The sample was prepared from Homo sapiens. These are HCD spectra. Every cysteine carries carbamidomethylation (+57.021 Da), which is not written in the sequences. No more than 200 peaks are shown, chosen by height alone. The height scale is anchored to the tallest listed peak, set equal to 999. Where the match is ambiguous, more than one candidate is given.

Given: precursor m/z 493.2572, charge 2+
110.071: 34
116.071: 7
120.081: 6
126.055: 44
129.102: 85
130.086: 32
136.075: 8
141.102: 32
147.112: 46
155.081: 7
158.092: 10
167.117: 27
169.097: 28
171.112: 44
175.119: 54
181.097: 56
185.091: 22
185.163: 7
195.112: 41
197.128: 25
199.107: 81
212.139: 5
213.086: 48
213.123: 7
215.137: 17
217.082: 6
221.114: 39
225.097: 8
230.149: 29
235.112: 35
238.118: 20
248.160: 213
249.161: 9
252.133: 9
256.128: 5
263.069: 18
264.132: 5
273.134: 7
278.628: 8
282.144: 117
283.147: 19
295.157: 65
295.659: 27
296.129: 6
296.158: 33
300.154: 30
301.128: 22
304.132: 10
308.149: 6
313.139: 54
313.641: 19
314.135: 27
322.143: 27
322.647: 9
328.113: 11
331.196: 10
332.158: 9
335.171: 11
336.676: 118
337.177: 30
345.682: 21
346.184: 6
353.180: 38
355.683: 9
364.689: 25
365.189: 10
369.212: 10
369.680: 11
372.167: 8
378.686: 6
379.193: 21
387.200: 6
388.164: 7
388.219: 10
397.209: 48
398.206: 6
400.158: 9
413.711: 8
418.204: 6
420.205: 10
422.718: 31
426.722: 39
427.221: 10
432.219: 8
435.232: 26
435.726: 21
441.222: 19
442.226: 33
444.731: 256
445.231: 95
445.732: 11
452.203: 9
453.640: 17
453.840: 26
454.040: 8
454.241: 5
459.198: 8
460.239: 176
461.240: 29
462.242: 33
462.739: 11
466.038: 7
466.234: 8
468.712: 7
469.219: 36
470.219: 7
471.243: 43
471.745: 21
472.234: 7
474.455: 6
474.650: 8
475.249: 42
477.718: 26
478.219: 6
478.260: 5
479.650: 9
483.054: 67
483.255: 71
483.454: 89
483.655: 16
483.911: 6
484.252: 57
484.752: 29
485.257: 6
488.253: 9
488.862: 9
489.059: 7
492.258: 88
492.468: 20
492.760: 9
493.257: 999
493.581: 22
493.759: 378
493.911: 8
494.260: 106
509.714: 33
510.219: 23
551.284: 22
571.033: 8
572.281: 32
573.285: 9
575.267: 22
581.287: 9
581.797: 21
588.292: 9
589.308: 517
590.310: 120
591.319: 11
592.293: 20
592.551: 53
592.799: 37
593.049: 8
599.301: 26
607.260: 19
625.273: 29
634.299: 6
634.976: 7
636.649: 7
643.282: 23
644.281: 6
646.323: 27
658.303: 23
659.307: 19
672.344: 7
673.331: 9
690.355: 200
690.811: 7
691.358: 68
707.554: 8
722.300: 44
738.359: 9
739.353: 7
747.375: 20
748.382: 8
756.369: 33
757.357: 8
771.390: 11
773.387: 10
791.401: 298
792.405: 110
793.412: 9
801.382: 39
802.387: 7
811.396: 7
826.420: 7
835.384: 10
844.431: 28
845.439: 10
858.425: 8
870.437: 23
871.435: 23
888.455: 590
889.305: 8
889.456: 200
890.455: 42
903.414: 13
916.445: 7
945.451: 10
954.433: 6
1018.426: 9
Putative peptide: PPTTPGPYR
Confidence: very high
Modifications: none | Elemental formula: C45H68N12O13 | Share of listed intensity explained: 63% | Bond coverage: 6 of 8 | Protein match: DNA-3-methyladenine glycosylase (MPG, P29372) | Location: 64-72
Assignments:
- 136.075: immonium Y
- 155.081: int(PG)
- 158.092: y1-NH3
- 167.117: a2
- 171.112: int(PT-CO)
- 175.119: y1
- 181.097: int(PT-H2O)
- 195.112: b2
- 199.107: int(PT)
- 238.118: y4-NH3²⁺
- 252.133: int(PGP)
- 256.128: int(TPG)
- 282.144: int(PTT-H2O)
- 283.147: int(PTT-H2O) iso1
- 295.157: y5²⁺
- 295.659: y5²⁺ iso1
- 300.154: int(PTT)
- 336.676: y6-H2O²⁺
- 337.177: y6-H2O²⁺ iso1
- 345.682: y6²⁺
- 346.184: y6²⁺ iso1
- 353.180: int(TPGP)
- 369.212: a4
- 379.193: b4-H2O
- 387.200: y7-H2O²⁺
- 397.209: b4
- 418.204: y3-NH3
- 435.232: y3
- 435.726: y8-H2O²⁺
- 444.731: y8²⁺
- 445.231: y8²⁺ iso1
- 445.732: y8²⁺ iso2
- 484.252: precursor-H2O²⁺
- 484.752: precursor-H2O²⁺ iso1
- 485.257: precursor-H2O²⁺ iso2
- 493.257: precursor²⁺
- 493.759: precursor²⁺ iso1
- 494.260: precursor²⁺ iso2
- 551.284: b6
- 572.281: y5-NH3
- 573.285: y5-NH3 iso1
- 589.308: y5
- 590.310: y5 iso1
- 672.344: y6-H2O
- 673.331: y6-NH3
- 690.355: y6
- 691.358: y6 iso1
- 773.387: y7-H2O
- 791.401: y7
- 792.405: y7 iso1
- 793.412: y7 iso2
- 811.396: b8
- 870.437: y8-H2O
- 871.435: y8-H2O iso1
- 888.455: y8
- 889.456: y8 iso1
- 890.455: y8 iso2